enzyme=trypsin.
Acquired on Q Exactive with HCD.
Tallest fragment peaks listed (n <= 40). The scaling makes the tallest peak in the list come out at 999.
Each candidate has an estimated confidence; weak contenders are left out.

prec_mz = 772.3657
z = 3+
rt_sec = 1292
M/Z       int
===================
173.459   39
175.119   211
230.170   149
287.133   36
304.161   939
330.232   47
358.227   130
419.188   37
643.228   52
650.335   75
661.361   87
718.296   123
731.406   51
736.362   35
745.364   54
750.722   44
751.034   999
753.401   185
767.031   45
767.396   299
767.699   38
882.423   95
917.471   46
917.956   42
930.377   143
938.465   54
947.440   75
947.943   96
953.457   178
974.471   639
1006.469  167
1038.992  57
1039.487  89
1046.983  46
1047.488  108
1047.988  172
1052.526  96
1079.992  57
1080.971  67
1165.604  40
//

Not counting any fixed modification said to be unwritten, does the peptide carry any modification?
Yes, specifically a TMT 6/10/11-plex tag on the N-terminus and oxidation on M12.

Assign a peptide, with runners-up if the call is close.
- [TMT6plex]-QYETMAVLRPDM[Oxidation]SEDER - confident

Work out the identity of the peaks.
ion	m/z
y1	175.12
intact tag	230.17
y2-NH3	287.13
y2	304.16
a1	330.23
b1	358.23
y3	419.19
b3	650.34
b9++	661.36
y6-CH4SO	718.30
parent-CH4SO+++	751.03
b11++	767.40
b5	882.42
y8-CH4SO	930.38
b6	953.46
b15++	1006.47
b7	1052.53
b8	1165.60